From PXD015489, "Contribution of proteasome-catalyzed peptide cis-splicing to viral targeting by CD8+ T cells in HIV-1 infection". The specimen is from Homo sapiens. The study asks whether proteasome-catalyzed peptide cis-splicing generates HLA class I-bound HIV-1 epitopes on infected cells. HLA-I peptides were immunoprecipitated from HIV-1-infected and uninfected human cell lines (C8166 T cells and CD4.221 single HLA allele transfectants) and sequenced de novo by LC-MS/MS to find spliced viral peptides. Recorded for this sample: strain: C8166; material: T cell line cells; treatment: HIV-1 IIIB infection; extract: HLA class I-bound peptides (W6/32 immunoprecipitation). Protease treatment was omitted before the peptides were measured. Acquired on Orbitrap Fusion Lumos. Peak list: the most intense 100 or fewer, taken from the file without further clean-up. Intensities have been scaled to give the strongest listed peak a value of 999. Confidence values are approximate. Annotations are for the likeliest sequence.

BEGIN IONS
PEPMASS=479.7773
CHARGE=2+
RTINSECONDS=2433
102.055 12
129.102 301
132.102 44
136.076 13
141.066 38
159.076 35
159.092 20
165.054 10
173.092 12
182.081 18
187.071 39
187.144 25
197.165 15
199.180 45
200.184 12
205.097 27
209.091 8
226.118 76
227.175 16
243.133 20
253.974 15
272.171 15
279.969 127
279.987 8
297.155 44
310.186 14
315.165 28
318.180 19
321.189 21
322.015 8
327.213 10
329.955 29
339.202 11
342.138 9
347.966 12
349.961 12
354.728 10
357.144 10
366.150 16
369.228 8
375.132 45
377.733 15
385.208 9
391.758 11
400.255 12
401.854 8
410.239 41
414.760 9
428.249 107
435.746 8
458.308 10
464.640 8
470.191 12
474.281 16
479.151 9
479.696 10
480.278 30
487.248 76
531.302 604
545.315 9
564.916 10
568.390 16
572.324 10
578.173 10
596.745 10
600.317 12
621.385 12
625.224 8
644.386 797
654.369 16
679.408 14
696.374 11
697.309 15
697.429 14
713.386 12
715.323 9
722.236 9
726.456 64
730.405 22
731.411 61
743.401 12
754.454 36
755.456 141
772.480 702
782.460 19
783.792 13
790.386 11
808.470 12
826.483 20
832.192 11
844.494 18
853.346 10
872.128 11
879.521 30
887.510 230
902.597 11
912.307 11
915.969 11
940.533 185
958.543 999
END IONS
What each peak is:
205.097: y1 +W
318.180: y2 +L
474.281: y3 +R
531.302: y4 +G
644.386: y5 +L
772.480: y6 +K
887.510: y7 +D
187.071: b2 +AD
315.165: b3 +K
428.249: b4 +L
321.189: b6++ +GR
754.454: b7 +L
377.733: b7++
755.456: y6-NH3
435.746: y7-NH3++
297.155: b3-H2O
410.239: b4-H2O
159.076: a2
400.255: a4
726.456: a7
958.543: parent
327.213: internal LGR
159.092: Imm-W
Candidate: ADKLGRLW
Probability correct: 0.99
Elemental formula: C44H71N13O11 | Monoisotopic mass: 957.5396 Da | Bond coverage: 7 of 7 | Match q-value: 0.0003 | Observed mass: 957.540 Da | Order taken from the database: none